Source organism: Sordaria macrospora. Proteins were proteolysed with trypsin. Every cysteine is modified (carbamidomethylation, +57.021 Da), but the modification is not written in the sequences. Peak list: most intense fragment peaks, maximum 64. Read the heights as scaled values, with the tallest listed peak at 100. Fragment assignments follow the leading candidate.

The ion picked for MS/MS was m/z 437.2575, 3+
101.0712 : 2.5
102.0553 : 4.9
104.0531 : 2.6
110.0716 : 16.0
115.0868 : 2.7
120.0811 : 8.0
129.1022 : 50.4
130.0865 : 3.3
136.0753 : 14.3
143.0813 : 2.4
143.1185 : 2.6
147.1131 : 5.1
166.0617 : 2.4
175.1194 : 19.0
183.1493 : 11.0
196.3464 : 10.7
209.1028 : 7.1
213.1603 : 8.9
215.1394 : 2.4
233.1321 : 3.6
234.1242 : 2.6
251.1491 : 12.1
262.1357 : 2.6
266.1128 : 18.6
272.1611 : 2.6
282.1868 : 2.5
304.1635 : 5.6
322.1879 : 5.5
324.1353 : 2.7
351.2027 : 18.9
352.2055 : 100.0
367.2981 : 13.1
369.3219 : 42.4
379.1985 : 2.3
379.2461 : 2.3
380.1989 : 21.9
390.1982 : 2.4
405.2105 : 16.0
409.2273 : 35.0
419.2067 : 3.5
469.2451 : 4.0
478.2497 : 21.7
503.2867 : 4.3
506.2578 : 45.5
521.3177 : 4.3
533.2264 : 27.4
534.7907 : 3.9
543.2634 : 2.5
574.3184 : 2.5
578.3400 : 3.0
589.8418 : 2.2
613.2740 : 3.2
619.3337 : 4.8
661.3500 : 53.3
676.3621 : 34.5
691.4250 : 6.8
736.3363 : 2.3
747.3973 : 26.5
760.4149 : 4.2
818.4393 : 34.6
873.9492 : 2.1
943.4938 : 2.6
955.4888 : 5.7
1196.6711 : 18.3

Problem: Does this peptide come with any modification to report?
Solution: No, there is none to report.

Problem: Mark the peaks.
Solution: y1+ +R 175.1194, y2+ +E 304.1635, y3+ +T 405.2105, y4+ +T 506.2578, y5+ +L 619.3337, y6+ +G 676.3621, y7+ +A 747.3973, y8+ +A 818.4393, y9+ +H 955.4888, y9++ 478.2497, y10++ +I 534.7907, y11+ +K 1196.6711, b5++ 282.1868, b7+ +AG 691.4250, y9-H2O++ 469.2451, y11-H2O++ 589.8418, int GLT 272.1611, int IHA 322.1879, int KIH 379.2461, imm E 102.0553, imm H 110.0716

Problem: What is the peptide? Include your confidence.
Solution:
- IKIHAAGLTTER, near certain

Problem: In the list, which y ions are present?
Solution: y1, y2, y3, y4, y5, y6, y7, y8, y9, y10 and y11.

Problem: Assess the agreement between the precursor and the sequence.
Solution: The theoretical m/z is 437.2577, which gives an error of -0.5 ppm.

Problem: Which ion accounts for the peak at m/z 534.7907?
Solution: m/z 534.7907: y10++, the last 10 residues (IHAAGLTTER), charge 2+.

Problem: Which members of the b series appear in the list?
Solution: b5 and b7.